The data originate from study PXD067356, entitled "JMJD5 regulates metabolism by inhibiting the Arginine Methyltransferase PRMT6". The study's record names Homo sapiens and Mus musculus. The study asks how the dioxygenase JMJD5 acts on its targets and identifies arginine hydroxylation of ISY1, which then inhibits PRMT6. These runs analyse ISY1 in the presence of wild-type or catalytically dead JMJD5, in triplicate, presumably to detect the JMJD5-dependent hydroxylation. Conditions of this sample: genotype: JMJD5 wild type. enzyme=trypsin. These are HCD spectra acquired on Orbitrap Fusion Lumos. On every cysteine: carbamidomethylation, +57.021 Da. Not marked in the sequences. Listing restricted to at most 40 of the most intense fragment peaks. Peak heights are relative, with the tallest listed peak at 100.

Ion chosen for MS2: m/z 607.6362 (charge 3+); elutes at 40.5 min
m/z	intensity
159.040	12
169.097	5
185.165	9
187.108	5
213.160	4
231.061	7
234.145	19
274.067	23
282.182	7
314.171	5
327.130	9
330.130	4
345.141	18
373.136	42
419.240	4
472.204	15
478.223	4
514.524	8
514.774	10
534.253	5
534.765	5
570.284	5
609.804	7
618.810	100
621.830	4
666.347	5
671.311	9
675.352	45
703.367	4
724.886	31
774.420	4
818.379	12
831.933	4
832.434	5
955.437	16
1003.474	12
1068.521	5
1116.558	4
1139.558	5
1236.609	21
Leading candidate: [Carbamyl]-DDVVLPALHFHQGDSK - probable, 90%
Elemental formula: C80H121N23O26; Monoisotopic mass: 1819.8853 Da; Explained intensity: 88%; Backbone bonds with an ion: 12 of 15; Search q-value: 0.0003; Measured neutral mass: 1819.887 Da
Assignments:
159.04,b1
169.10,internal-PA
185.17,internal-VL-CO
213.16,internal-VL
234.15,y2
274.07,b2
282.18,internal-LPA
314.17,internal-DVV
345.14,a3
373.14,b3
419.24,internal-PALH
472.20,b4
478.22,y8++
534.25,y5
534.77,y9++
570.28,y10++
609.80,y11-H2O++
618.81,y11++
666.35,y12-H2O++
671.31,y6
675.35,y12++
703.37,internal-PALHFH
724.89,y13++
774.42,y14++
818.38,y7
831.93,y15++
832.43,y15++ isotope
955.44,y8
1068.52,y9
1139.56,y10
1236.61,y11